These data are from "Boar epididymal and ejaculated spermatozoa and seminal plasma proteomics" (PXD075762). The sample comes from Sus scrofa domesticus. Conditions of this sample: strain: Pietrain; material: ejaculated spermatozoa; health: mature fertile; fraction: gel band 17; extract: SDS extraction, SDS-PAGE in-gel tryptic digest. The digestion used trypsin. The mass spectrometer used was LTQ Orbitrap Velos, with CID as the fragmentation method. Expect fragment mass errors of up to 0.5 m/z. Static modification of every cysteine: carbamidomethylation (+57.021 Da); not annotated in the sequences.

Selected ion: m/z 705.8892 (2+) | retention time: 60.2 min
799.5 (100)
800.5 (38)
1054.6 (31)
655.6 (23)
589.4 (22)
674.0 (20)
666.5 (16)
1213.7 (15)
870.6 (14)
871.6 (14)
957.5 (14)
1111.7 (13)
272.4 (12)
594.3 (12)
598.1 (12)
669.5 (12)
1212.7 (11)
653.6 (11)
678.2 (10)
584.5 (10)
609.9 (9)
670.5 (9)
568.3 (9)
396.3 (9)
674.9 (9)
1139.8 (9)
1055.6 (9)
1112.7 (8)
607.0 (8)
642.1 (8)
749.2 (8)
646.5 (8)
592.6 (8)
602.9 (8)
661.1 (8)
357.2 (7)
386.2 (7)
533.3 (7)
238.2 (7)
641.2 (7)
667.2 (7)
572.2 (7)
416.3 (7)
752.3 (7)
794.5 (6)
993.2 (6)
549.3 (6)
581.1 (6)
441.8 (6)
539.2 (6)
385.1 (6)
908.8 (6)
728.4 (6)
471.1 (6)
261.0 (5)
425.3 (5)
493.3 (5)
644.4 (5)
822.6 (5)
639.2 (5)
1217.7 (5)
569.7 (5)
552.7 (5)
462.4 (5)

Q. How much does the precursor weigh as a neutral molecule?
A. First m/z − 1.00728, then × 2: 1409.764 Da.

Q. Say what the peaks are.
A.
799.5	y7
800.5	y7 M+1
1054.6	y10
655.6	y13++
589.4	y5
870.6	y8
957.5	y9
1111.7	y11
272.4	y2 or a3
594.3	b7-H2O
598.1	y12-H2O++
1212.7	y12
1139.8	b12
1055.6	y10 M+1
1112.7	y11 M+1
607.0	y12++
357.2	b4
794.5	a9
385.1	y3
822.6	b9

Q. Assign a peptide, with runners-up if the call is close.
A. TPTGPSAPLGFIPR
Match confidence: confident

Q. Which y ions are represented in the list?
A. y3, y5, y7, y8, y9, y10, y11, y12 and y13.